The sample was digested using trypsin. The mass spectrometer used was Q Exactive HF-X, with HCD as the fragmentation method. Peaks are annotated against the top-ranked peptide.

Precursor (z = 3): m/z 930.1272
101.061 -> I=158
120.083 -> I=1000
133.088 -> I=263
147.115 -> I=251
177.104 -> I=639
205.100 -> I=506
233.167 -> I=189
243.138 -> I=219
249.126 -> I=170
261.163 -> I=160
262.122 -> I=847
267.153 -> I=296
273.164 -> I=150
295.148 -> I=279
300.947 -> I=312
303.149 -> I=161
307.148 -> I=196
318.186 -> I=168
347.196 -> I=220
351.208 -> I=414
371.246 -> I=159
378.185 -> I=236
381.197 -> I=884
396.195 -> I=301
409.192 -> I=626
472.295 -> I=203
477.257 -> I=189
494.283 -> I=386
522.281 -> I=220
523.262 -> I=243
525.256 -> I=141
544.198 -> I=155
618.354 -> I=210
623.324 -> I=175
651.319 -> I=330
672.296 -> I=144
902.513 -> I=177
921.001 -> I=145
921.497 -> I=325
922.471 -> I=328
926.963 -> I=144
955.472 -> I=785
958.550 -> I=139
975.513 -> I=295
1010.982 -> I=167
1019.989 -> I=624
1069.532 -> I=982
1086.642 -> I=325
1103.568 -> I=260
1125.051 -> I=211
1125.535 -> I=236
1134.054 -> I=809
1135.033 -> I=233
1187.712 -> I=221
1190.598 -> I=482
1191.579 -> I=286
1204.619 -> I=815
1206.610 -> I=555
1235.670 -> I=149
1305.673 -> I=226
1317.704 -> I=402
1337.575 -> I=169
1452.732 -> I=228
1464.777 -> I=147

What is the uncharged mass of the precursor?
(m/z − 1.00728) × 3 = 2787.360 Da.

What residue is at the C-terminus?
Lysine (K).

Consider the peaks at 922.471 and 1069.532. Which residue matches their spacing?
The spacing of 147.061 matches phenylalanine (F), whose residue mass is 147.068.

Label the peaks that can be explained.
y1: 147.12
y3: 351.21
y5: 523.26
y9: 922.47
y10: 1069.53
y11: 1206.61
y12: 1305.67
y13: 1452.73
y17++: 926.96
y18++: 955.47
y19++: 1019.99
y21++: 1134.05
y22++: 1190.60
b2: 205.10
b3: 262.12
b4: 409.19
b5: 522.28
b6: 651.32
y19-H2O++: 1010.98
y21-NH3++: 1125.54
b21-NH3++: 1125.05
a2: 177.10
a4: 381.20
a5: 494.28
a6: 623.32
int. FI-CO: 233.17
int. IE: 243.14
int. FI: 261.16
int. GFI: 318.19
Imm-F: 120.08

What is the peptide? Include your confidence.
GFGFIEVEGGEDVFVHFSAIQGDGFK, probability 0.99
Further peaks fit a co-eluting peptide: FFTFLTQDEISALAEK/2 at m/z 930.49, with b2 295.15, y3 347.20, b3 396.20, y6 618.35, y9 975.51, y10 1103.57, y11 1204.62, y12 1317.70, y13 1464.78